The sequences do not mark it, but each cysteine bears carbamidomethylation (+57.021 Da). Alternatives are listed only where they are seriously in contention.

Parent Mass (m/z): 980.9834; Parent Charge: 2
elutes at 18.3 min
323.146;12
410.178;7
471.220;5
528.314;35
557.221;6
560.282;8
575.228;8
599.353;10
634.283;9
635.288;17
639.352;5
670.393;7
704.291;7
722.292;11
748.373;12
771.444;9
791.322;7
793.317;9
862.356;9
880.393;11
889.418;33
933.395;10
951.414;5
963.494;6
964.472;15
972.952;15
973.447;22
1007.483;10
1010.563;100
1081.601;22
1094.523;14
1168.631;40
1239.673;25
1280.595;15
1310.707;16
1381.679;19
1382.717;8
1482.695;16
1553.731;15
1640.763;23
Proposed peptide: FSTDEAAASAPAATAAPAAAAK (90%)
Monoisotopic mass: 1959.9538 Da
Mass error: -0.8 ppm
Bonds covered: 9 of 21
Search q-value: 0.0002
Specificity: one end was not made by the enzyme
Order not fixed by the main ion series: F1-A6, P11-A13, P17-K22
Identified fragments: y12 1010.563 | y14 1168.631 | y6 528.314 | y15 1239.673 | y13 1081.601 | y16 1310.707 | b7 722.292 | b10-H2O 933.395 | y7 599.353 | b9-H2O 862.356 | y9 771.444 | y8 670.393 | b7-H2O 704.291 | b10 951.414

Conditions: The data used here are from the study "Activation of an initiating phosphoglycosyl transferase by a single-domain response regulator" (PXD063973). The biological source of the sample is Myxococcus xanthus DK 1622. Conditions of this sample: strain: DK1622 background; material: cells. Proteins were cut into peptides with trypsin. Spectra from Orbitrap Exploris 480, fragmentation method HCD.